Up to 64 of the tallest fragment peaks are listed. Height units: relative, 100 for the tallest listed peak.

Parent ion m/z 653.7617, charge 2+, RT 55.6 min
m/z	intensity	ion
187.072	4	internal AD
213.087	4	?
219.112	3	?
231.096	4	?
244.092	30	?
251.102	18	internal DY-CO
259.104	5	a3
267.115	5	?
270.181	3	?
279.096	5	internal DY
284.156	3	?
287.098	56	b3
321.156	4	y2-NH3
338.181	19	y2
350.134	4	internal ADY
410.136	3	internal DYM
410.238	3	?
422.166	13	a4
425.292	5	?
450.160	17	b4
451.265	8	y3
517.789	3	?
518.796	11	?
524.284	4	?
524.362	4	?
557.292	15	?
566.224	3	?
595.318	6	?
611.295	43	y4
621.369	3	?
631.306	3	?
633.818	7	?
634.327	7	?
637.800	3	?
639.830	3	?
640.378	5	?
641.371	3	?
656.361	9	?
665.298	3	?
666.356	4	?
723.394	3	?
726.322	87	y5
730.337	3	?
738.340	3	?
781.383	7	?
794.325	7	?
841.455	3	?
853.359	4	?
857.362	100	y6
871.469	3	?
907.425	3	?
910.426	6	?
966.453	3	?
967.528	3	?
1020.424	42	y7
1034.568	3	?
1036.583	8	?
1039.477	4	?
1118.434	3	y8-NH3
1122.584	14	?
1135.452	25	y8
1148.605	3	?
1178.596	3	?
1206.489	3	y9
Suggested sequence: [Carbamyl]-GADYMDC[Carbamidomethyl]LYR [99%]
Mods: carbamylation on the N-terminus and carbamidomethylation on C7
Formula: C54H79N15O19S2
Theoretical neutral mass: 1305.5118 Da
Share of listed intensity explained: 66%
Organism: Homo sapiens
Neutral mass: 1305.509 Da
Stretches of unproven order: Y9-R10

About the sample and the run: The origin of the sample is Homo sapiens. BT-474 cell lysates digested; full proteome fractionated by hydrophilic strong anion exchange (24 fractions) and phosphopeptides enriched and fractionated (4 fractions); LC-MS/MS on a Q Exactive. Sample details: strain: BT-474; material: cultured breast cancer cells; extract: full proteome, hydrophilic strong anion exchange fractionation; fraction: 21. Digestion was done with trypsin. MS2 fragmentation method: HCD.